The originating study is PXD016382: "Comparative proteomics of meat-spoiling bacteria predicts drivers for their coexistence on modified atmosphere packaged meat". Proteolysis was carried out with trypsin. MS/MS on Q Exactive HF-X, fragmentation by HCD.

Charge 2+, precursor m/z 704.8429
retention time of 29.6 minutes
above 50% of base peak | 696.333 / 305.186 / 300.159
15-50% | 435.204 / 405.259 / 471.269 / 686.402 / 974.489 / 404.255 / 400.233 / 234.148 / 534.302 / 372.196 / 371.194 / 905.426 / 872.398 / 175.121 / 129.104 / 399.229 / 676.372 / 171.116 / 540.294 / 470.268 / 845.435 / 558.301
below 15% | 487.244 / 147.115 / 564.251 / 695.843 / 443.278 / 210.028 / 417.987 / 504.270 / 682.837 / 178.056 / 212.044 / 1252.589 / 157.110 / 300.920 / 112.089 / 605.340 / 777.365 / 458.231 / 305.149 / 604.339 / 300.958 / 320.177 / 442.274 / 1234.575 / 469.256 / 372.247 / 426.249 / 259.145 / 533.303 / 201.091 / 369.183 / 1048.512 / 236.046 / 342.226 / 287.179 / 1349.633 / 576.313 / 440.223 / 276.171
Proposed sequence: RYDEGGVQPMTR
Estimated confidence: 0.99
Theoretical neutral mass: 1407.6565 Da
Precursor error: +10.5 ppm
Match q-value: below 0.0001
Source protein: Pseudouridine synthase (KII88_01245, A0AB35FX89)
Residues: 213-224
Organism: Leuconostoc gelidum
Measured neutral mass: 1407.671 Da
Order not shown by the fragments: G5-V7, P9-M10
Fragment annotation: 112.089 is imm(R-NH3), 157.110 is y1-H2O, 175.121 is y1, 259.145 is y2-NH3, 276.171 is y2, 320.177 is b2, 435.204 is b3, 487.244 is y4-NH3, 504.270 is y4, 564.251 is b4, 695.843 is p-H2O²⁺, 696.333 is p-NH3²⁺, 777.365 is b7, 845.435 is y8, 905.426 is b8, 974.489 is y9, 1234.575 is b11, 1252.589 is y11